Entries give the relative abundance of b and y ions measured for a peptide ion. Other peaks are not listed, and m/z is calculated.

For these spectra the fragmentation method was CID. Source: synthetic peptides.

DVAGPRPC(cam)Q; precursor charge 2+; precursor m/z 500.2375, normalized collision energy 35
215.103,200 b2+
286.140,150 b3+
329.160,639 y5++
343.161,210 b4+
357.671,160 y6++
393.190,999 y7++
427.203,30 b8++
440.214,20 b5+
442.724,20 y8++
560.261,80 y4+
657.314,440 y5+
714.335,410 y6+
785.372,240 y7+
853.398,10 b8+

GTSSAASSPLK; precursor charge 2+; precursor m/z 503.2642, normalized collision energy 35
147.113,30 y1+
159.076,50 b2+
246.108,20 b3+
260.197,60 y2+
333.140,70 b4+
357.250,280 y3+
380.714,40 y8++
404.178,330 b5+
424.230,210 y9++
444.282,470 y4+
475.215,430 b6+
531.314,559 y5+
562.247,160 b7+
602.351,999 y6+
649.279,120 b8+
673.388,260 y7+
746.332,90 b9+
760.420,130 y8+
847.452,140 y9+
859.416,130 b10+

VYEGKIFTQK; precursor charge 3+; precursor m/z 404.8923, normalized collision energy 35
147.113,20 y1+
262.147,20 y4++
263.139,190 b2+
318.689,20 y5++
376.219,50 y3+
382.737,30 y6++
392.182,50 b3+
411.248,110 y7++
475.769,979 y8++
523.287,50 y4+
557.301,999 y9++
577.298,20 b5+
636.372,20 y5+

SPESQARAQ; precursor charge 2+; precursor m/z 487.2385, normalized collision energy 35
185.092,200 b2+
314.135,400 b3+
374.215,320 y3+
378.685,120 b7++
395.196,360 y7++
401.167,120 b4+
414.204,160 b8++
443.723,999 y8++
445.252,839 y4+
529.225,280 b5+
573.310,360 y5+
600.262,80 b6+
660.342,799 y6+
756.363,120 b7+
789.385,160 y7+
827.401,200 b8+

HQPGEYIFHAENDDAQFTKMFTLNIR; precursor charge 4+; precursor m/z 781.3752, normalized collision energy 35
266.125,222 b2+
555.262,111 b9++
562.318,55 y9++
590.780,55 b10++
616.378,111 y5+
635.852,111 y10++
699.882,111 y11++
712.305,166 b6+
717.681,333 y18+++
735.400,389 y12++
743.671,166 b19+++
763.446,999 y6+
766.704,222 y19+++
769.837,222 b13++
792.914,111 y13++
804.399,111 y20+++
825.389,111 b7+
827.350,166 b14++
850.427,111 y14++
858.753,278 y21+++
870.057,55 b22+++
894.487,278 y7+
901.767,55 y22+++
907.449,166 y15++
920.774,111 y23+++
926.898,222 b16++
945.766,166 b24+++
972.457,278 b8+
1000.432,166 b17++
1007.489,389 y17++
1022.582,111 y8+
1050.956,111 b18++
1076.018,166 y18++
1115.003,55 b19++
1149.552,55 y19++

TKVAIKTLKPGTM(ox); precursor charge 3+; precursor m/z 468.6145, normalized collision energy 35
166.053,43 y1+
230.150,193 b2+
267.101,21 y2+
321.221,43 b6++
329.218,86 b3+
331.681,21 y6++
371.745,75 b7++
382.205,140 y7++
400.255,54 b4+
421.175,269 y4+
428.287,21 b8++
446.252,64 y8++
492.334,97 b9++
502.794,32 y9++
513.340,311 b5+
538.313,333 y10++
540.861,21 b10++
549.270,301 y5+
569.371,43 b11++
587.847,999 y11++
619.895,107 b12++
641.434,354 b6+
651.894,43 y12++
662.354,279 y6+
763.402,269 y7+
855.566,21 b8+
891.497,21 y8+